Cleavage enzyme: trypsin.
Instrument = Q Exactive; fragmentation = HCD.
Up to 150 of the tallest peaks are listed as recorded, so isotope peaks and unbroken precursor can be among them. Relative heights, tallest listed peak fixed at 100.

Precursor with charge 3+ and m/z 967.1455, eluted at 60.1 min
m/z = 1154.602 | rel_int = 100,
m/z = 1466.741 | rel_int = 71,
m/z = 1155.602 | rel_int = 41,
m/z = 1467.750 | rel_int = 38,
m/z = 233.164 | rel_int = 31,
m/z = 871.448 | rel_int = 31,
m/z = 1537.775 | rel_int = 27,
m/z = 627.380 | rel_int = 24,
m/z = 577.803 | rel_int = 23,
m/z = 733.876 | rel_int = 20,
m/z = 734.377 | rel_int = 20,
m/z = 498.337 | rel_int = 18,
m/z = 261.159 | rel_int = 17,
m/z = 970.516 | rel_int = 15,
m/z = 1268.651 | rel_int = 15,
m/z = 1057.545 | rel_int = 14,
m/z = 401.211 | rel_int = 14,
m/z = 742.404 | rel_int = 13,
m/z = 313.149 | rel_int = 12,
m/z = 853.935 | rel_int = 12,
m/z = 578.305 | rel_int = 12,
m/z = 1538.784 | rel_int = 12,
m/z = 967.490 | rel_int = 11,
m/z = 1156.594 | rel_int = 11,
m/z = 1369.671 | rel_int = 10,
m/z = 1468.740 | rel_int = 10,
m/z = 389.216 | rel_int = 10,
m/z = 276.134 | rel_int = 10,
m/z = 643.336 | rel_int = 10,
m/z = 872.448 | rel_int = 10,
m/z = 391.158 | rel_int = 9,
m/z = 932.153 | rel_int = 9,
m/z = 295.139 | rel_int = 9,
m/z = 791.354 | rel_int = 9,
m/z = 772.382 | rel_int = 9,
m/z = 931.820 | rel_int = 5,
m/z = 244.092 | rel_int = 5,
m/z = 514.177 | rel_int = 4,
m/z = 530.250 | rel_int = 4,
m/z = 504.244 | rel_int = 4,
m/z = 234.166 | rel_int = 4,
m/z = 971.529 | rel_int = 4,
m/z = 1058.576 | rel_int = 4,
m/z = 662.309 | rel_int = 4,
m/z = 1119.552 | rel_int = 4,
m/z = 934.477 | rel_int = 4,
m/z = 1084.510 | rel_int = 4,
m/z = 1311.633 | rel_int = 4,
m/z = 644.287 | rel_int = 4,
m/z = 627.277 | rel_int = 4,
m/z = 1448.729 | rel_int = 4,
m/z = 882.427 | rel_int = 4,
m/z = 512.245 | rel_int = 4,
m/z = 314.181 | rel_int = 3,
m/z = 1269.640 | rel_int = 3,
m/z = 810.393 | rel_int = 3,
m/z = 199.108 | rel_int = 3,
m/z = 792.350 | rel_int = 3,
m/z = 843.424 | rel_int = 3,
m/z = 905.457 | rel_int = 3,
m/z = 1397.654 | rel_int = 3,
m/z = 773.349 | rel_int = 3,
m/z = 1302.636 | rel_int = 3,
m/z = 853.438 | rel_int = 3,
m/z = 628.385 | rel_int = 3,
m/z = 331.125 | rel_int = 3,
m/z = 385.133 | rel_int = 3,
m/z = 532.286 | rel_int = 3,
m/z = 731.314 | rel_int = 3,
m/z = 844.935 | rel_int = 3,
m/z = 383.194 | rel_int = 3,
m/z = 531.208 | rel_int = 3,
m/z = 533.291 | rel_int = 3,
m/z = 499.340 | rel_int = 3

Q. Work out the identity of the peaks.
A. 498.337: y4+ | 627.380: y5+ +E | 742.404: y6+ +D | 871.448: y7+ +E | 970.516: y8+ +V | 1057.545: y9+ +S | 1154.602: y10+ +P | 577.803: y10++ | 1268.651: y11+ +N | 1466.741: y13+ +PT | 733.876: y13++ | 1537.775: y14+ +A | 1119.552: y19++ | 261.159: b2+ +IF | 389.216: b3+ +Q | 504.244: b4+ +D | 662.309: b6+ +SA | 791.354: b7+ +E | 853.438: y7-H2O+ | 1448.729: y13-H2O+ | 1311.633: y23-NH3++ | 773.349: b7-H2O+ | 233.164: a2+ | 199.108: int. PT | 244.092: int. QD | 276.134: int. FQ | 295.139: int. PTN-H2O | 313.149: int. PTN | 314.181: int. K(gg)A | 331.125: int. QDS | 391.158: int. FQD | 401.211: int. SK(gg)A | 234.166: a2+ 13C | 499.340: y4+ 13C | 578.305: y10++ 13C | 628.385: y5+ 13C | 734.377: y13++ 13C | 792.350: b7+ 13C | 872.448: y7+ 13C | 1155.602: y10+ 13C | 1467.750: y13+ 13C | 1538.784: y14+ 13C

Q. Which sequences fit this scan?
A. IFQDSAELESK(gg)APTNPSVEDEPLLR (confidence 99%)